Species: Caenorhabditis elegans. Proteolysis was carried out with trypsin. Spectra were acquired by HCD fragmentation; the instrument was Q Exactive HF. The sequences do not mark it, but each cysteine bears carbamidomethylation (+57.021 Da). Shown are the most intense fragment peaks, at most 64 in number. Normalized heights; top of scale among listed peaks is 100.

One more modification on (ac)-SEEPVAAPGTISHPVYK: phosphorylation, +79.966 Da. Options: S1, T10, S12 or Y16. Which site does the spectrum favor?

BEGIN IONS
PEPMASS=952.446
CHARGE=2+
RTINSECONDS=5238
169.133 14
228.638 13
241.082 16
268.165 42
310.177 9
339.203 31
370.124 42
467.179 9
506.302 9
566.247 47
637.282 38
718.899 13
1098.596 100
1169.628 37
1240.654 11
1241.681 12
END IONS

The site turns out to be S1: (ac)-S(ph)EEPVAAPGTISHPVYK. It is S1, and not T10, that fits y14++ at 718.899, y10 at 1098.596 and y11 at 1169.628. With the modification on S1 there is a fit to y14++ at 718.899, y10 at 1098.596 and y11 at 1169.628; with it on S12 there is not. For y14++ at 718.899, y10 at 1098.596 and y11 at 1169.628, S1 gives a match and placement on Y16 gives none.

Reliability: very high, 99%
Peak labels:
310.177: y2
506.302: y4
1098.596: y10
1169.628: y11
1240.654: y12
718.899: y14++
241.082: b2-H3PO4
370.124: b3-H3PO4
467.179: b4-H3PO4
566.247: b5-H3PO4
637.282: b6-H3PO4
268.165: int(PVA)
339.203: int(PVAA)